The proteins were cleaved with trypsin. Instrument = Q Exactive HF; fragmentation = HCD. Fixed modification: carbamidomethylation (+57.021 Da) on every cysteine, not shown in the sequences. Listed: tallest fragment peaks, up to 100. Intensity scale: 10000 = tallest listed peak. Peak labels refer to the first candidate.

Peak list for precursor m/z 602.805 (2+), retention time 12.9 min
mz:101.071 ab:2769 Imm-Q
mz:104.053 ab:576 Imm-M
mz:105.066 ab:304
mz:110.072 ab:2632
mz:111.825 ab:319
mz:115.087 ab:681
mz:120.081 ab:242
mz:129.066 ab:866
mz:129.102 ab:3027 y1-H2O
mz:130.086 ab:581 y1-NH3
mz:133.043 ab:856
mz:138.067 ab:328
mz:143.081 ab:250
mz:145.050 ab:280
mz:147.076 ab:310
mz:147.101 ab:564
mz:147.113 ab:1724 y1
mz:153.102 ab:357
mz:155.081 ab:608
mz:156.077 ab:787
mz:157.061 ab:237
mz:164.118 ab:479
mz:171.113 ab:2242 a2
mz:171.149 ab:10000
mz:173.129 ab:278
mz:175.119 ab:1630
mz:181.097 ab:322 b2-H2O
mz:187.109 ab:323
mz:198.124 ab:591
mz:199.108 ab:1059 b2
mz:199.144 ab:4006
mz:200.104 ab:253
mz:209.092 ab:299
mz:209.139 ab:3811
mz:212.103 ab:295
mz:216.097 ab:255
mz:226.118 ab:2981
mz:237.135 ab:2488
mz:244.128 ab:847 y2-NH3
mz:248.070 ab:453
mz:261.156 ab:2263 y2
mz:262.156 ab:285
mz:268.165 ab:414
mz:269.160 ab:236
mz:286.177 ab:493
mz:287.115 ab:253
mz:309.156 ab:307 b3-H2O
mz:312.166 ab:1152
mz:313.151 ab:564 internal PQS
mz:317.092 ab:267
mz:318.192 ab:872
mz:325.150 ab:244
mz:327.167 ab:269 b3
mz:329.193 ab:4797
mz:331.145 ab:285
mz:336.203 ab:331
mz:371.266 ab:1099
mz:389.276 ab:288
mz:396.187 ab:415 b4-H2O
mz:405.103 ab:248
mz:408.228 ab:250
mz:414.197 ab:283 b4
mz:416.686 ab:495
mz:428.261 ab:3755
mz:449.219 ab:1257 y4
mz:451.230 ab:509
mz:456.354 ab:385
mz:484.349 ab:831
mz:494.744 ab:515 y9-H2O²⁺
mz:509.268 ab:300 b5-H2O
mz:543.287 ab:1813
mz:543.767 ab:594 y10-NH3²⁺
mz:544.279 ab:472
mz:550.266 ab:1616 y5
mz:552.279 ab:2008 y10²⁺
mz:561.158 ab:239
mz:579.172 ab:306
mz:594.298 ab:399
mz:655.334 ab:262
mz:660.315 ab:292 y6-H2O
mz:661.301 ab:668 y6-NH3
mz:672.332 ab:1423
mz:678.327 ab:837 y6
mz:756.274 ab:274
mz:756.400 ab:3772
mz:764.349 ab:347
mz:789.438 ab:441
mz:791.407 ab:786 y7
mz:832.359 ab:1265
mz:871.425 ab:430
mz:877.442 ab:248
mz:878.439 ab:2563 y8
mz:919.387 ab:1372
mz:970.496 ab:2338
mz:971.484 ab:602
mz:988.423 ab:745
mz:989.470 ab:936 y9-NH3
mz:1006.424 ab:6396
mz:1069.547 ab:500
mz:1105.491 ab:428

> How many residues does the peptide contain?
A total of 11 residues.

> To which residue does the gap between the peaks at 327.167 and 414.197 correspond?
Observed 87.030, residue mass 87.032, matched to serine (S).

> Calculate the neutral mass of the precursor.
1203.595 Da, found by subtracting 1.00728 from the m/z and multiplying the difference by 2.

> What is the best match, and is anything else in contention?
1) TPQSLQTGMNK (firm)
Probable second peptide in the scan: VVSSCEDVPGR, 2+, precursor 602.79. Ions: y1 175.119, b2 199.144, b3 286.177, y3 329.193, y4 428.261, y5 543.287, y6 672.332, y7 832.359, y9 1006.424, y10 1105.491